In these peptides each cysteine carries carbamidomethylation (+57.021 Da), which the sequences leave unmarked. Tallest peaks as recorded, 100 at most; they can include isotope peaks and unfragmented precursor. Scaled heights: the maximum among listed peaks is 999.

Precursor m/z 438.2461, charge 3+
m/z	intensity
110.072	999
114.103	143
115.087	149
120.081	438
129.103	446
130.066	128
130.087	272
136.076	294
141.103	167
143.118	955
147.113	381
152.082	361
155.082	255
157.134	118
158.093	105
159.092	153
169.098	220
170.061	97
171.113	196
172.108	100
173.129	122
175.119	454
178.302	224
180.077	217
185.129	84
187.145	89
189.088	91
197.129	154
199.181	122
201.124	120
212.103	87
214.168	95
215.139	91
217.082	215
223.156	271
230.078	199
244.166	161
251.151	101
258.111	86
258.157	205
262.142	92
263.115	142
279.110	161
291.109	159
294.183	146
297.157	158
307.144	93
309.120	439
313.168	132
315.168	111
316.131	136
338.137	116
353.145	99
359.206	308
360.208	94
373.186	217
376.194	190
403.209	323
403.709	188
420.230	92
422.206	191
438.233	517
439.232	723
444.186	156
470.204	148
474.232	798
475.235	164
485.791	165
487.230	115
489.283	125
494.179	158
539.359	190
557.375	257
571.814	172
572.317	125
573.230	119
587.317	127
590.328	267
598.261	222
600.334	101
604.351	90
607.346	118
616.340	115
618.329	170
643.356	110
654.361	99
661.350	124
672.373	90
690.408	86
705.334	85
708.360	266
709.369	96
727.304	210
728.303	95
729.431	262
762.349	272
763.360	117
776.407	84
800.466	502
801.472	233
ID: AVGDGLAIRPTDK
Confidence: secure, 99%
Mods: none
Formula: C56H97N17O19
Monoisotopic mass: 1311.7147 Da
Backbone bonds with an ion: 7 of 12
Precursor neutral mass: 1311.716 Da
Explained peaks:
129.103 → y1-H2O
130.087 → y1-NH3
143.118 → a2
147.113 → y1
171.113 → b2
262.142 → y2
485.791 → y9^2
571.814 → y11^2
572.317 → y11^2 M+1
616.340 → y5
729.431 → y6
800.466 → y7
801.472 → y7 M+1

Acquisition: Proteolysis was carried out with trypsin. MS instrument: Orbitrap Fusion Lumos | fragmentation: HCD.